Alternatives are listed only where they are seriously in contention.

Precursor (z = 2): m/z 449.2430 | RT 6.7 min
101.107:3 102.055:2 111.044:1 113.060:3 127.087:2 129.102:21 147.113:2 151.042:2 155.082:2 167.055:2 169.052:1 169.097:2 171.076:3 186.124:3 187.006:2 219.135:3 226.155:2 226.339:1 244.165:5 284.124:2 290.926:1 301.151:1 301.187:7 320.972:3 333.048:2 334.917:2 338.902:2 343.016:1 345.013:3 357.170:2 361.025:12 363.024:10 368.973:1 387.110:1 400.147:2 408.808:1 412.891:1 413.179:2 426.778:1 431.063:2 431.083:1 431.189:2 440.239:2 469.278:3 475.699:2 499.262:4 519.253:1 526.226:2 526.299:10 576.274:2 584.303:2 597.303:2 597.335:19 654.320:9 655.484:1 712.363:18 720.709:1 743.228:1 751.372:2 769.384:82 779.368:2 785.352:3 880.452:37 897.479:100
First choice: KGDAGPAGPK (0.99)
Formula: C38H64N12O13; Precursor error: -0.1 ppm; Share of listed intensity explained: 68%; Backbone bonds with an ion: 8 of 9; Observed mass: 896.471 Da; Specificity: one end was not made by the enzyme; Residues whose order the peaks leave open: P6-A7
Interpreted peaks: y1+ 147.113, y2+ 244.165, y3+ 301.187, y5+ 469.278, y6+ 526.299, y7+ 597.335, y8+ 712.363, y9+ 769.384, b2+ 186.124, b3+ 301.151, b7+ 597.303, b8+ 654.320, b9+ 751.372, y1-H2O+ 129.102, y2-H2O+ 226.155, b2-NH3+ 169.097, b3-NH3+ 284.124, a1+ 101.107, precursor-H2O++ 440.239, precursor+ 897.479

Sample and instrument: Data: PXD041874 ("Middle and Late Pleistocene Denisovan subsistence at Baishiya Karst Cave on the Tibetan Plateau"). Experimental condition: material: bone; setting: modern reference specimen. The digestion used trypsin. MS/MS acquired on Orbitrap Exploris 480.